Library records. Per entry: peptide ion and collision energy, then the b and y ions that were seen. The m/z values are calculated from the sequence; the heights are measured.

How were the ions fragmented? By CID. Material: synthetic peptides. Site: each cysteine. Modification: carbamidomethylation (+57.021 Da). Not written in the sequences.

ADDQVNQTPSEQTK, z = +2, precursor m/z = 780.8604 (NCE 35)
```
[376.219, 7] <y3+>
[430.157, 5] <b4+>
[505.262, 2] <y4+>
[529.225, 22] <b5+>
[592.294, 5] <y5+>
[630.315, 5] <y11++>
[643.268, 5] <b6+>
[687.828, 7] <y12++>
[689.346, 100] <y6+>
[745.342, 3] <y13++>
[771.327, 62] <b7+>
[790.394, 51] <y7+>
[872.374, 42] <b8+>
[918.453, 13] <y8+>
[969.427, 1] <b9+>
[1032.496, 61] <y9+>
[1056.459, 1] <b10+>
[1131.564, 14] <y10+>
[1185.502, 5] <b11+>
[1313.560, 6] <b12+>
[1414.608, 5] <b13+>
```

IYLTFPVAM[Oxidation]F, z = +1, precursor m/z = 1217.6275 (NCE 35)
```
[384.159, 3] <y3+>
[580.280, 100] <y5+>
[638.355, 3] <b5+>
[727.348, 25] <y6+>
[828.396, 10] <y7+>
[834.476, 4] <b7+>
[905.513, 9] <b8+>
[941.480, 11] <y8+>
[1052.548, 14] <b9+>
```

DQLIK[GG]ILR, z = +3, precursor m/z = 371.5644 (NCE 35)
```
[175.119, 12] <y1+>
[201.147, 3] <y3++>
[244.093, 32] <b2+>
[288.203, 32] <y2+>
[322.216, 100] <y4++>
[356.703, 44] <b5++>
[357.177, 50] <b3+>
[378.758, 33] <y5++>
[401.287, 60] <y3+>
[413.245, 3] <b6++>
[435.300, 71] <y6++>
[470.261, 38] <b4+>
[499.329, 98] <y7++>
[643.425, 5] <y4+>
[712.399, 2] <b5+>
```

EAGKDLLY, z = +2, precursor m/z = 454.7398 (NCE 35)
```
[182.081, 100] <y1+>
[295.165, 12] <y2+>
[523.276, 5] <y4+>
[708.393, 7] <y6+>
[727.398, 12] <b7+>
```

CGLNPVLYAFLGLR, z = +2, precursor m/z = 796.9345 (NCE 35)
```
[288.203, 2] <y2+>
[331.143, 22] <b3+>
[345.224, 9] <y3+>
[445.186, 22] <b4+>
[458.309, 7] <y4+>
[526.319, 15] <y9++>
[542.239, 2] <b5+>
[574.845, 8] <y10++>
[605.377, 18] <y5+>
[631.866, 7] <y11++>
[641.308, 9] <b6+>
[676.414, 27] <y6+>
[716.919, 2] <y13++>
[754.392, 17] <b7+>
[839.477, 45] <y7+>
[917.455, 12] <b8+>
[952.561, 29] <y8+>
[988.492, 8] <b9+>
[1051.630, 7] <y9+>
[1135.560, 4] <b10+>
[1148.683, 100] <y10+>
[1248.645, 7] <b11+>
[1262.726, 23] <y11+>
[1305.666, 2] <b12+>
[1375.810, 1] <y12+>
[1418.750, 3] <b13+>
```

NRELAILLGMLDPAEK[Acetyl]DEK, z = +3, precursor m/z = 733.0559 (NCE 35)
```
[271.151, 1] <b2+>
[276.155, 4] <y2+>
[345.669, 2] <y5++>
[391.182, 11] <y3+>
[405.745, 3] <b7++>
[429.714, 28] <y7++>
[462.287, 7] <b8++>
[487.227, 5] <y8++>
[490.798, 24] <b9++>
[513.278, 4] <b4+>
[543.769, 10] <y9++>
[556.318, 86] <b10++>
[561.288, 14] <y4+>
[584.315, 8] <b5+>
[609.290, 11] <y10++>
[612.860, 38] <b11++>
[637.800, 14] <y11++>
[670.374, 95] <b12++>
[690.330, 14] <y5+>
[694.342, 8] <y12++>
[697.399, 26] <b6+>
[718.900, 13] <b13++>
[750.884, 2] <y13++>
[754.419, 7] <b14++>
[761.368, 4] <y6+>
[807.426, 1] <y14++>
[810.483, 18] <b7+>
[818.940, 13] <b15++>
[842.945, 3] <y15++>
[858.420, 91] <y7+>
[899.487, 2] <y16++>
[903.993, 26] <b16++>
[923.567, 17] <b8+>
[961.506, 12] <b17++>
[964.008, 3] <y17++>
[973.447, 100] <y8+>
[980.589, 18] <b9+>
[1026.027, 22] <b18++>
[1042.059, 1] <y18++>
[1086.531, 20] <y9+>
[1111.629, 17] <b10+>
[1217.572, 4] <y10+>
[1224.713, 3] <b11+>
[1274.593, 9] <y11+>
[1339.740, 10] <b12+>
```